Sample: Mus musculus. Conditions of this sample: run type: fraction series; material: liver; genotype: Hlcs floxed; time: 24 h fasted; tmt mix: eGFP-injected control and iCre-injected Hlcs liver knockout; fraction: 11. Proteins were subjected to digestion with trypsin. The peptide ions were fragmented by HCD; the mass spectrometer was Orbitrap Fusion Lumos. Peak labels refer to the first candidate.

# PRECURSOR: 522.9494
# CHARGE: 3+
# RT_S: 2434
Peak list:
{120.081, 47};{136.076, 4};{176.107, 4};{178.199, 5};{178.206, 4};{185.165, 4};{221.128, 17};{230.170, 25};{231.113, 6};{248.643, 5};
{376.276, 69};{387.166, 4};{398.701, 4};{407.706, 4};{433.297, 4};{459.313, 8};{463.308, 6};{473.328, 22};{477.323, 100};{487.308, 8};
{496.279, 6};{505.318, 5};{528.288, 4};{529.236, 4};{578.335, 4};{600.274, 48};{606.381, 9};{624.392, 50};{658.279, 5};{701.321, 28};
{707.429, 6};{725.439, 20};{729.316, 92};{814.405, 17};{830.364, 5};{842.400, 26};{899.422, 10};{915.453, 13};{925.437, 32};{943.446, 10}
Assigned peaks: 120.081 is F immonium, 230.170 is tag ion, 376.276 is y1, 459.313 is y2-H2O, 477.323 is y2, 529.236 is int(QRED), 600.274 is b5, 606.381 is y3-H2O, 624.392 is y3, 701.321 is a6, 707.429 is y4-H2O, 725.439 is y4, 729.316 is b6, 814.405 is a7, 842.400 is b7, 915.453 is a8, 925.437 is b8-H2O, 943.446 is b8
Best hit: AQREDELTFTK(tmt) 99%
Formula: C65[13C]4H112N17[15N]O23
Theoretical neutral mass: 1565.8252 Da
Mass error: +0.7 ppm
Intensity explained: 81%
Bond coverage: 6 of 10
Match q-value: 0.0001
Protein match: 1-phosphatidylinositol 4,5-bisphosphate phosphodiesterase gamma-1 (Plcg1, Q62077)
Location: 804-814
Species: Mus musculus
Neutral mass: 1565.826 Da
Stretches of unproven order: A1-D5